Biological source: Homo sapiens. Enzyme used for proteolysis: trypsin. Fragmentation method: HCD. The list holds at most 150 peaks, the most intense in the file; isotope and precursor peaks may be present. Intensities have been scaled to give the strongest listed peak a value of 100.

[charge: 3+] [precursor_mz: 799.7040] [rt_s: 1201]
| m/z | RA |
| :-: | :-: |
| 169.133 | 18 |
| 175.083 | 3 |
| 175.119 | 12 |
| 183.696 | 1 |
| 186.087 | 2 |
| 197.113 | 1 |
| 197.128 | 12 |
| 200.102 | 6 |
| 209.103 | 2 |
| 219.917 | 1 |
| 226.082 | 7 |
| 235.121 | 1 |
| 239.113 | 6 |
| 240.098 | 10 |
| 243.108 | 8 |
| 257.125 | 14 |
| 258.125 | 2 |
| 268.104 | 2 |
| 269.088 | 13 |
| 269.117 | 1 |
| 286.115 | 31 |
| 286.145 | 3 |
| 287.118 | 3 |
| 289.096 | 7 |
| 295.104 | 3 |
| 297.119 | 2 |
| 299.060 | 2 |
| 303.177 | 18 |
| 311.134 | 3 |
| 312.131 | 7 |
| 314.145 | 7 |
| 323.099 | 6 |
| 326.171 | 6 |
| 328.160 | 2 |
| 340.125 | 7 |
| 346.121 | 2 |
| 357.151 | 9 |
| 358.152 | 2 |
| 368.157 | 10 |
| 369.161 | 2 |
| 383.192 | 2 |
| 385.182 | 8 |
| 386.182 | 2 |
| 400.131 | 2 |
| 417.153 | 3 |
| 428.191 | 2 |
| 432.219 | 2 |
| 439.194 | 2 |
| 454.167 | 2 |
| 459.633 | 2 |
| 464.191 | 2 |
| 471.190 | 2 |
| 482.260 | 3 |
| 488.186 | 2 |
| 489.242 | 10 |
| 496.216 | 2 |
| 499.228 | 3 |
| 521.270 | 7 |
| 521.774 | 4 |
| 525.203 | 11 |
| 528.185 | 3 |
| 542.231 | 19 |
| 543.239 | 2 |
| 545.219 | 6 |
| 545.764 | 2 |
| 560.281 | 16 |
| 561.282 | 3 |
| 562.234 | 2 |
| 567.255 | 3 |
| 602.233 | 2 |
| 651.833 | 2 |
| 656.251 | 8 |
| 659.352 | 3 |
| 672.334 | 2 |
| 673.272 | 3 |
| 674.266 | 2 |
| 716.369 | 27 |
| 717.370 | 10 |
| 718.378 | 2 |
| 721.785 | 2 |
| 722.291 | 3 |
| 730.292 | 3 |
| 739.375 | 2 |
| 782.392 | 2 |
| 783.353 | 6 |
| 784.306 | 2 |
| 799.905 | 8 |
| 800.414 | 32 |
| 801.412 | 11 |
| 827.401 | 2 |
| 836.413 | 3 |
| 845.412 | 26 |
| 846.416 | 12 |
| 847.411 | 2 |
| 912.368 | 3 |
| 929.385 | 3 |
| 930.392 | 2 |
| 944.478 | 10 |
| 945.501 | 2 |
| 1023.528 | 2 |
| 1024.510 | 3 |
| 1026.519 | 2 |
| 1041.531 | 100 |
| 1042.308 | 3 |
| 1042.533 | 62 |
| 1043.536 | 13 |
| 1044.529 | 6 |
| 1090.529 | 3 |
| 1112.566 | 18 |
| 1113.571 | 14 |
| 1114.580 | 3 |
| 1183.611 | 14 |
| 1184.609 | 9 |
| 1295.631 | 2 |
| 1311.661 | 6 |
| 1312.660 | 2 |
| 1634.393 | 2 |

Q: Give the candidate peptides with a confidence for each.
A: [Carbamyl]-NQANAC[Carbamidomethyl]QQQQAAPVEGVAGEQR
Match confidence: 0.99
Close rivals: none

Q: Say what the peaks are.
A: y10 1041.531 | y10 iso1 1042.533 | b2 286.115 | y7 716.369 | y8 845.412 | b5 542.231 | y11 1112.566 | int. PV-28 169.133 | y2 303.177 | y5 560.281 | int. QQ 257.125 | y11 iso1 1113.571 | y12 1183.611 | y10 iso2 1043.536 | b2-17 269.088 | y1 175.119 | int. PV 197.128 | y8 iso1 846.416 | b5-17 525.203 | y7 iso1 717.370 | y4 489.242 | y9 944.478 | b3 357.151 | y12 iso1 1184.609 | int. QQQ 385.182 | b3-17 340.125 | int. QAN 314.145 | int. C[Carbamidomethyl]Q 289.096 | y10(2+) 521.270 | y13 1311.661 | int. QA 200.102 | int. PVE 326.171 | y10(2+) iso1 521.774 | y10-17 1024.510 | int. PVEGV 482.260 | y5 iso1 561.282 | int. C[Carbamidomethyl]QQ 417.153 | y11 iso2 1114.580 | y6 659.352 | b2 iso1 287.118 | int. QQA 328.160 | y3 432.219 | y7 iso2 718.378 | b4-17 454.167 | y13 iso1 1312.660 | b4 471.190 | int. PVEG 383.192 | y8-18 827.401 | int. AN 186.087 | y10-18 1023.528 | int. QQQ iso1 386.182 | b5 iso1 543.239 | b2-18 268.104 | b3 iso1 358.152 | int. NAC[Carbamidomethyl] 346.121